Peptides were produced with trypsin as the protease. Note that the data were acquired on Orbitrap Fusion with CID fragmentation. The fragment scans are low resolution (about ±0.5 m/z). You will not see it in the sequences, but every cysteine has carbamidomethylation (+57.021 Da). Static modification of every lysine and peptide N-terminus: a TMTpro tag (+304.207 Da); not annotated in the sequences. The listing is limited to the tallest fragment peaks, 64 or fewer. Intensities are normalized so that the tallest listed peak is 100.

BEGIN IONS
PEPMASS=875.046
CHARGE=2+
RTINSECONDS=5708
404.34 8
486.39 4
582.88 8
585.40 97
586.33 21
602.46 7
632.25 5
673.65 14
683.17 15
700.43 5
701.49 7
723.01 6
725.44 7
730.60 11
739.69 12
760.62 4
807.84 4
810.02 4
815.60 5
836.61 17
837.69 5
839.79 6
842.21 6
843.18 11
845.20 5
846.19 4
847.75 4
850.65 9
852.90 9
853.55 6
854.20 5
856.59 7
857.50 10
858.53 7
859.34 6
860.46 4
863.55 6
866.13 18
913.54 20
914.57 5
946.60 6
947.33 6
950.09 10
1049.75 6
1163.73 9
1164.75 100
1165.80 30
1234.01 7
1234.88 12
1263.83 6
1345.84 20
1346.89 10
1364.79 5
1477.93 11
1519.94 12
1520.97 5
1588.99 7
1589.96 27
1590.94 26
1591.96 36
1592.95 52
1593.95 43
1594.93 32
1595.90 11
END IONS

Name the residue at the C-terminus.
That is arginine (R).

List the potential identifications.
#1 VKGGVDVTLPR [0.99]

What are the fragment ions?
- 486.39: y4+
- 585.40: y5+
- 700.43: y6+
- 856.59: y8+
- 913.54: y9+
- 1345.84: y10+
- 673.65: y10++
- 404.34: b1+
- 836.61: b2+
- 1049.75: b5+
- 1164.75: b6+
- 582.88: b6++
- 1263.83: b7+
- 1364.79: b8+
- 683.17: b8++
- 1477.93: b9+
- 739.69: b9++
- 866.13: precursor-H2O++
- 586.33: y5+ iso1
- 837.69: b2+ iso1
- 914.57: y9+ iso1
- 1165.80: b6+ iso1

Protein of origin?
Neuroblast differentiation-associated protein AHNAK (AHNAK, Q09666), residues 583 to 593.

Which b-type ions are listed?
b1, b2, b5, b6, b7, b8 and b9.

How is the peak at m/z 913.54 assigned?
That peak, m/z 913.54, is y9+: the last 9 residues (GGVDVTLPR), charge 1+.

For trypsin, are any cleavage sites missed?
Missed sites: 1, after K2.